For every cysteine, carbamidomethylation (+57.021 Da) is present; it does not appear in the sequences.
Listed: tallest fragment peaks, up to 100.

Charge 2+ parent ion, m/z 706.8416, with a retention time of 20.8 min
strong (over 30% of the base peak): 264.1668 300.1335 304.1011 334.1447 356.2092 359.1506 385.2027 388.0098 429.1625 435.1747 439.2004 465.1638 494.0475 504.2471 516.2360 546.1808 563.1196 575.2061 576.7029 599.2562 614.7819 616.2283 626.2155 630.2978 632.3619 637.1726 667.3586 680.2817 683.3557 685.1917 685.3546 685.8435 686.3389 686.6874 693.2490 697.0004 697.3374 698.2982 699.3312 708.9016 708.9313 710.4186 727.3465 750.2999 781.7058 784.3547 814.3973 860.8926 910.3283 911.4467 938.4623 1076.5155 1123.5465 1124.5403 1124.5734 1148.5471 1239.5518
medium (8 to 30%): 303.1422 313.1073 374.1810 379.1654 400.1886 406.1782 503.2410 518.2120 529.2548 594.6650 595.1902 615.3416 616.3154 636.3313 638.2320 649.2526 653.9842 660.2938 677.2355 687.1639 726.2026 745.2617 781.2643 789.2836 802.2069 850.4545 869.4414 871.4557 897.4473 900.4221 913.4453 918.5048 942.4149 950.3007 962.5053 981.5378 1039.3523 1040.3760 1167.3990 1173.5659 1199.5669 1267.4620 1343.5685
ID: [-17.0265]-QAYRPQGLPEDR
Match probability: 0.90
Competing matches: none
Modified residues: cyclisation to pyroglutamate on the N-terminus | Monoisotopic mass: 1411.6844 Da | Mass error: -11.2 ppm | Explained intensity: 11% | Backbone bonds with an ion: 5 of 11 | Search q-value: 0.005
Marked peaks:
516.2360 → y4
686.3389 → y6
727.3465 → b6
814.3973 → y7
897.4473 → b8
911.4467 → y8
1123.5465 → b10

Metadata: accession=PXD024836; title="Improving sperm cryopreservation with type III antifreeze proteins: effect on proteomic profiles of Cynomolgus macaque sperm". Digestion of the proteins employed trypsin. Measurements were performed with timsTOF Pro as the instrument.